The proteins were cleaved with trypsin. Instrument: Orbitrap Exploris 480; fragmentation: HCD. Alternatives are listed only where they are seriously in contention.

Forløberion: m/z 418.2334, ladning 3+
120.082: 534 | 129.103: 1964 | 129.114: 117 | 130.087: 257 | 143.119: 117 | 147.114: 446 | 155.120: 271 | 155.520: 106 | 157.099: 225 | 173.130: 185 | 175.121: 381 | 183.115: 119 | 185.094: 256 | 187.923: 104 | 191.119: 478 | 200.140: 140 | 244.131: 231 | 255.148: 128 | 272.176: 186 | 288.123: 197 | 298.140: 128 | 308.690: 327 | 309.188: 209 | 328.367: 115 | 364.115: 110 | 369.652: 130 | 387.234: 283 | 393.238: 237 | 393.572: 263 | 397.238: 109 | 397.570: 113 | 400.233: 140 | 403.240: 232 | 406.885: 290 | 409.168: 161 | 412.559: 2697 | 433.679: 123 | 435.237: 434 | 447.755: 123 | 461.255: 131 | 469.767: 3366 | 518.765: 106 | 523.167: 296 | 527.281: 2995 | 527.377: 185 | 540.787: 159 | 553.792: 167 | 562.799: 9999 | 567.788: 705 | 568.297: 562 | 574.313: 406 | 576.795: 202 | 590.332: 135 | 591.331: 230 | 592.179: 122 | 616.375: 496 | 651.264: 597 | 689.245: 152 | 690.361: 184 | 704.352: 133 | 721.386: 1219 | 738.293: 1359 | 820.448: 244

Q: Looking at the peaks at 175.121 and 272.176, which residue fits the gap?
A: The residue mass of proline (P) is 97.053, which matches the gap of 97.055.

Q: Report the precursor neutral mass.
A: In daltons, 1251.678, from (m/z − 1.00728) × 3.

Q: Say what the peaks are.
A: y1 175.121 | y2 272.176 | y3 435.237 | y7^2+ 469.767 | y8^2+ 527.281 | y9^2+ 562.799 | b2 200.140 | y2-17 255.148 | y4-17 574.313 | y5-17 721.386 | y6-17 820.448 | y7-17^2+ 461.255 | y8-17^2+ 518.765 | y9-18^2+ 553.792 | b2-17 183.115 | b3-17 298.140 | precursor-17^3+ 412.559 | int. ADT 288.123 | immonium F 120.082 | immonium R 129.114

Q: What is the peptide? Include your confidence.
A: KADTVFRYPR
Posterior probability: 99%

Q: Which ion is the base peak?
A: Ion y9^2+ is the peak at m/z 562.799: the last 9 residues (ADTVFRYPR), charge 2+.